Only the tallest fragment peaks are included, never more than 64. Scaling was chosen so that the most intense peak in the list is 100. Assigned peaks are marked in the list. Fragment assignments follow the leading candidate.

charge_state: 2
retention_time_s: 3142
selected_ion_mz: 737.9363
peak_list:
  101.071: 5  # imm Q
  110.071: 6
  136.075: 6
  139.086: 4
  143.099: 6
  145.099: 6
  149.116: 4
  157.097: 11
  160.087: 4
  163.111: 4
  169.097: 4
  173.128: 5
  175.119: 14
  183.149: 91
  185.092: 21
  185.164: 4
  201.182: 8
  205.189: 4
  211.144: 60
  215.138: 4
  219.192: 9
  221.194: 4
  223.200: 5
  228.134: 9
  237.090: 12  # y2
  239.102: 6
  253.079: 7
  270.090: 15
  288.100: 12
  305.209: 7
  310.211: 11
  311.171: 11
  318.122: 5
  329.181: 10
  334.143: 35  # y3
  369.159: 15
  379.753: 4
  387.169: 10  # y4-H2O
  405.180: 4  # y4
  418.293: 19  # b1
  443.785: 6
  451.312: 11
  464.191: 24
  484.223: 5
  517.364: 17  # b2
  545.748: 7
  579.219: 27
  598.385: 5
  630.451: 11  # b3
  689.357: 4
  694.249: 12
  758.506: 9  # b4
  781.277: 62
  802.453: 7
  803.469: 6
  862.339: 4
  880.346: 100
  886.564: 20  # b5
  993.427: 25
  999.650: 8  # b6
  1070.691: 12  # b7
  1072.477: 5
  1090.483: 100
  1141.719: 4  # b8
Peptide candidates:
#1 [iTRAQ8plex]-IVLQQIAAPSM | near certain, 99%
Modified residues: an iTRAQ 8-plex tag on the N-terminus
Chemical formula: C59[13C]7H115N16[15N]O18S
Calculated mass: 1473.8532 Da
Share of listed intensity explained: 17%
Peptide ends: one end was not made by the enzyme
Order not fixed by the main ion series: S10-M11

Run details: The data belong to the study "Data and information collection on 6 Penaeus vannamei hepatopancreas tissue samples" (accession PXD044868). Organism of origin: Penaeus vannamei. Recorded for this sample: material: hepatopancreas; treatment: white spot syndrome virus infection; time: 12 h post infection. The peptides result from digestion with trypsin. Spectra from Q Exactive HF.